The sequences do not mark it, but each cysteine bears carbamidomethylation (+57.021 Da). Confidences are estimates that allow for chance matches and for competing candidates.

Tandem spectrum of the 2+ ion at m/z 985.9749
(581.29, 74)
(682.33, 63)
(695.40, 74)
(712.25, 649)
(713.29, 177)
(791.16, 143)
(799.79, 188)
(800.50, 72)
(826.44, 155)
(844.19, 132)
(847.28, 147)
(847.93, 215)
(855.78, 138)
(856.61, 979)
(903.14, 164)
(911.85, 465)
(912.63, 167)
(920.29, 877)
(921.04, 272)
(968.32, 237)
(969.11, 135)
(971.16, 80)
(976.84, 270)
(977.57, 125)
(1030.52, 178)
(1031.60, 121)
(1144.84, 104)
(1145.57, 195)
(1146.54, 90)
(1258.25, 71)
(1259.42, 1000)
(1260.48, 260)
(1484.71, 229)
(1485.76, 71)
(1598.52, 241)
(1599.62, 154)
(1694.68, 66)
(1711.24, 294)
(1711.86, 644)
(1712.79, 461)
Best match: FVDTIHMWDNPQNIQL 0.99
PTMs: none | Formula: C89H131N23O26S | Precursor error: -0.2 ppm | Explained intensity: 68% | Cleavages seen: 8 of 15 | Order not shown by the fragments: F1-M7, P11-Q12
Fragment matches: 712.25 -> y6+, 799.79 -> b13++, 826.44 -> y7+ or b7-H2O+, 844.19 -> b7+, 856.61 -> b14++, 920.29 -> b15++, 976.84 -> precursor-H2O++, 1030.52 -> b8+, 1031.60 -> b8+ M+1, 1145.57 -> b9+, 1146.54 -> b9+ M+1, 1259.42 -> b10+, 1260.48 -> b10+ M+1, 1484.71 -> b12+, 1485.76 -> b12+ M+1, 1598.52 -> b13+, 1599.62 -> b13+ M+1, 1694.68 -> b14-NH3+, 1711.86 -> b14+, 1712.79 -> b14+ M+1

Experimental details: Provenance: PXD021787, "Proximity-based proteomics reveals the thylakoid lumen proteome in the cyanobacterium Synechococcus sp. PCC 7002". Species in the dataset: Synechococcus sp. and Picosynechococcus sp. PCC 7002. Conditions of this sample: strain: PCC 7002; material: cells; medium: A+ medium, 37 °C, continuous light; treatment: biotin-phenol 2.5 mM 30 min then H2O2 10 mM 1 min (APEX2 labelling); extract: streptavidin enrichment of biotinylated proteins, on-bead trypsin digest. Digestion of the proteins employed trypsin. Acquired on Q Exactive HF-X. Fragment m/z values are accurate only to about 0.5.